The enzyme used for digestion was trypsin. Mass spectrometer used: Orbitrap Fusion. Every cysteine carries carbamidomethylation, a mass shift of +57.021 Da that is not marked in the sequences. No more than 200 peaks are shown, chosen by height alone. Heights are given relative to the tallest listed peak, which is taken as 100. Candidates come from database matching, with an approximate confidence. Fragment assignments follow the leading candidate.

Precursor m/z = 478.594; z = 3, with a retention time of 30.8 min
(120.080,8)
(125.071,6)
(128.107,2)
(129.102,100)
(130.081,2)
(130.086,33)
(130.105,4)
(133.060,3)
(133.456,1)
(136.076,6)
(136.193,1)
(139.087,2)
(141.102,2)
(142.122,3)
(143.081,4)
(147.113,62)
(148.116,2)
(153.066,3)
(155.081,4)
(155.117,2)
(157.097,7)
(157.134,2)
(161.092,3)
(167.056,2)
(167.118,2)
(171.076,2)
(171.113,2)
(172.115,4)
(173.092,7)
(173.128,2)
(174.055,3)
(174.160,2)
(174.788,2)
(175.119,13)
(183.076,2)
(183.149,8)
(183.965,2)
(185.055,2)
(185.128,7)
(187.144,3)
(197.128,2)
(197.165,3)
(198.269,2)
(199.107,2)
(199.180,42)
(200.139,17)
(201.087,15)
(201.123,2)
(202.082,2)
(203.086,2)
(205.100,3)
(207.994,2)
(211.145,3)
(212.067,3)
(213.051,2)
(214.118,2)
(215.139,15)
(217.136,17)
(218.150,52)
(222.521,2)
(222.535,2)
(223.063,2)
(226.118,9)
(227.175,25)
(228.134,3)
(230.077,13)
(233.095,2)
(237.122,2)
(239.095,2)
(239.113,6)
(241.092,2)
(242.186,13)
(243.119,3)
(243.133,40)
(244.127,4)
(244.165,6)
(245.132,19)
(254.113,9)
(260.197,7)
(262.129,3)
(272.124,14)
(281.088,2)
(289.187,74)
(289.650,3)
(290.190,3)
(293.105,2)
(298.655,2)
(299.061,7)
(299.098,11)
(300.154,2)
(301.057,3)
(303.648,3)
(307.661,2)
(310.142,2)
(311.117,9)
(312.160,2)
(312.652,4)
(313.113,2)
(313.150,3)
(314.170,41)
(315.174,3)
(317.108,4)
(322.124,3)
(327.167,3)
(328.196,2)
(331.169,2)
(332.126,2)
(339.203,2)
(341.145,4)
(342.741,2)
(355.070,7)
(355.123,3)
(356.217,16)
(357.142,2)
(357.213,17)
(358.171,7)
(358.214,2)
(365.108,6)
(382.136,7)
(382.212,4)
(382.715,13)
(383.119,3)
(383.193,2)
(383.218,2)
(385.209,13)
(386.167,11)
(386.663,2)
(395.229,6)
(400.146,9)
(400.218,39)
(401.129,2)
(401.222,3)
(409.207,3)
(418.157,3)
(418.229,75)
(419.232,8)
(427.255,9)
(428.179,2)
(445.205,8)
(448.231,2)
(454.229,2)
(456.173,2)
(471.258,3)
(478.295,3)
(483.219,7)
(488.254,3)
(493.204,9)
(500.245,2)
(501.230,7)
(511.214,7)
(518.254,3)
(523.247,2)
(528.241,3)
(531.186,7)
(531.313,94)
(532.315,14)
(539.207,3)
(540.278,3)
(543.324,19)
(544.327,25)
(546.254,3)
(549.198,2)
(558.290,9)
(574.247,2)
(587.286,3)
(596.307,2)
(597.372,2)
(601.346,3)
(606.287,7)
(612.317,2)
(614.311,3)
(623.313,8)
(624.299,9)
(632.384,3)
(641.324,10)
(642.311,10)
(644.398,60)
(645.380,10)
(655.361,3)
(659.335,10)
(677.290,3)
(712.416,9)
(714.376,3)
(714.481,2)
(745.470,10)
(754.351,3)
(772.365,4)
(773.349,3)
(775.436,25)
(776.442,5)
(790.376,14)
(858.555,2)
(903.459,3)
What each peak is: 147.113 [y(1) +K], 218.150 [y(2) +A], 289.187 [y(3) +A], 418.229 [y(4) +E], 531.313 [y(5) +I], 644.398 [y(6) +L], 775.436 [y(7) +M], 242.186 [b(2) +LK], 357.213 [b(3) +D], 471.258 [b(4) +N], 558.290 [b(5) +S], 659.335 [b(6) +T], 790.376 [b(7) +M], 903.459 [b(8) +L], 129.102 [y(1)-18], 130.086 [y(1)-17], 200.139 [y(2)-18], 201.123 [y(2)-17], 400.218 [y(4)-18], 339.203 [b(3)-18], 454.229 [b(4)-17], 540.278 [b(5)-18], 641.324 [b(6)-18], 642.311 [b(6)-17], 772.365 [b(7)-18], 773.349 [b(7)-17], 143.081 [AA internal], 173.092 [EA-28 internal], 183.076 [EA-18 internal], 199.180 [LI-28 internal], 201.087 [EA internal], 202.082 [NS internal], 205.100 [TM-28 internal], 215.139 [IE-28 internal], 217.136 [ML-28 internal], 227.175 [LI internal], 230.077 [DN internal], 233.095 [TM internal], 243.133 [IE internal], 244.127 [KD internal], 245.132 [ML internal], 254.113 [EAA-18 internal], 272.124 [EAA internal], 299.098 [DNS-18 internal], 314.170 [IEA internal], 317.108 [DNS internal], 356.217 [LIE internal], 358.171 [KDN internal], 358.214 [MLI internal], 385.209 [IEAA internal], 418.157 [DNST internal], 427.255 [LIEA internal], 445.205 [KDNS internal], 130.105 [y(1)-18 iso1], 148.116 [y(1) iso1], 290.190 [y(3) iso1], 315.174 [IEA internal iso1], 401.222 [y(4)-18 iso1], 419.232 [y(4) iso1], 532.315 [y(5) iso1], 776.442 [y(7) iso1]
Likeliest peptide: LKDNSTMLIEAAK [0.99]
PTMs: none | Formula: C61H108N16O21S | Backbone bonds with an ion: 11 of 12 | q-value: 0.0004 | Observed mass: 1432.760 Da | Residues whose order the peaks leave open: L1-K2